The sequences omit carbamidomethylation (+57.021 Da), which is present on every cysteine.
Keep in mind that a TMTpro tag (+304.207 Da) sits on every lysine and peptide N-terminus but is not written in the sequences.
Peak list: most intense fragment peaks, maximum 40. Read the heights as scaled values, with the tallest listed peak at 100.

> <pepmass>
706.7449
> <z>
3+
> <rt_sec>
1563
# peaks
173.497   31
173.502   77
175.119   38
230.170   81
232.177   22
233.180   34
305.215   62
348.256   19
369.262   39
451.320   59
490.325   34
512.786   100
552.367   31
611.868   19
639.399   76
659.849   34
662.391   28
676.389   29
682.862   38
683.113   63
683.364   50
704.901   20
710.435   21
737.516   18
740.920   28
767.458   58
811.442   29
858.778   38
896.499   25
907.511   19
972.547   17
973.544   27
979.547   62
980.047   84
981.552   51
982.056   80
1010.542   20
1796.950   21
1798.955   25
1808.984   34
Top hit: KLEENEGASTK (confident, 99%)
Modified residues: only the fixed ones
Theoretical neutral mass: 2117.2150 Da
Intensity explained: 31%
Bonds covered: 9 of 10
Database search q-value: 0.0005
From protein: SUMO-activating enzyme subunit 2 (Uba2, B1WC32)
Location: 612-622
Identified fragments: 305.22 is tag ion, 369.26 is b1²⁺, 451.32 is y1, 490.33 is b3²⁺, 552.37 is y2, 611.87 is b5²⁺, 639.40 is y3, 676.39 is b6²⁺, 704.90 is b7²⁺, 710.44 is y4, 737.52 is b1, 767.46 is y5, 896.50 is y6, 1010.54 is y7

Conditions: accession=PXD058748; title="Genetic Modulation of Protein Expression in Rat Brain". The sample was obtained from Rattus norvegicus. The sample: material: whole brain. Protease for the digest: trypsin. Data were collected with HCD fragmentation on Orbitrap Fusion.